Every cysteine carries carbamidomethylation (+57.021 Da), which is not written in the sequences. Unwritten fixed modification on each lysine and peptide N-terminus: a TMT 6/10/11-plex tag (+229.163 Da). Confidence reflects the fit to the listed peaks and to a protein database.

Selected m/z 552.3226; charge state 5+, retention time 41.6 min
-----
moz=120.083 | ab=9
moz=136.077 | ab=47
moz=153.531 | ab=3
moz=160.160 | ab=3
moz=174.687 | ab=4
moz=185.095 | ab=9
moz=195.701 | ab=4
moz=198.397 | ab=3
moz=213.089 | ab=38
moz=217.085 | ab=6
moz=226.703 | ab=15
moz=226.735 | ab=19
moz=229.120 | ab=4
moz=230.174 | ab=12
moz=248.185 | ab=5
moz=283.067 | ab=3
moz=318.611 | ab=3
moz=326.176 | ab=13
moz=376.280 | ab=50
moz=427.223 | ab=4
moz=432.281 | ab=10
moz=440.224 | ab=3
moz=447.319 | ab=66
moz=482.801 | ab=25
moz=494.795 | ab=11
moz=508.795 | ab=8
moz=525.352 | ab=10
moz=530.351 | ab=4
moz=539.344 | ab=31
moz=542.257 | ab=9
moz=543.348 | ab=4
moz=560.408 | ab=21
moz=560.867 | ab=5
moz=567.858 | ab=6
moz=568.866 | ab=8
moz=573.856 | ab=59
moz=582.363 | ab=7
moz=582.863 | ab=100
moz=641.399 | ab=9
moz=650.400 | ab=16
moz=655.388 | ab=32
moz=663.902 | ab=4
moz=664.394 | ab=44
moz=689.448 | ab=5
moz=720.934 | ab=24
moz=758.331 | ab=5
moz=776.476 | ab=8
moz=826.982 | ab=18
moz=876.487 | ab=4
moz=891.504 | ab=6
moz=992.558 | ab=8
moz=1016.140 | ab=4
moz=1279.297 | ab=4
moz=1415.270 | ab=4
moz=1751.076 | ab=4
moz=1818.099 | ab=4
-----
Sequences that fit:
#1 KFETLSYLPDLTDSELAK (very strong, 99%)
Molecular formula: C118[13C]12H208N23[15N]3O38
Explained intensity: 78%
Bonds covered: 14 of 17
Neutral mass: 2756.577 Da
Peak assignments: 376.28 -> y1, 447.32 -> y2, 560.41 -> y3, 689.45 -> y4, 776.48 -> y5, 891.50 -> y6, 992.56 -> y7, 432.28 -> b3++, 482.80 -> b4++, 539.34 -> b5++, 582.86 -> b6++, 664.39 -> b7++, 720.93 -> b8++, 826.98 -> b10++, 530.35 -> b5-H2O++, 573.86 -> b6-H2O++, 655.39 -> b7-H2O++, 185.10 -> int PD-CO, 213.09 -> int PD, 217.09 -> int TD, 229.12 -> int DL, 326.18 -> int LPD, 427.22 -> int PDLT, 542.26 -> int PDLTD, 120.08 -> immonium F, 136.08 -> immonium Y, 230.17 -> cleaved tag

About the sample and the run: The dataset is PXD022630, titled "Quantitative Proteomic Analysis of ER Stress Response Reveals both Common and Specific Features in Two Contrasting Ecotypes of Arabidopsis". Species of origin: Arabidopsis thaliana. Experimental condition: material: whole seedlings. The digesting enzyme was trypsin. Note that the data were acquired on Q Exactive with HCD fragmentation.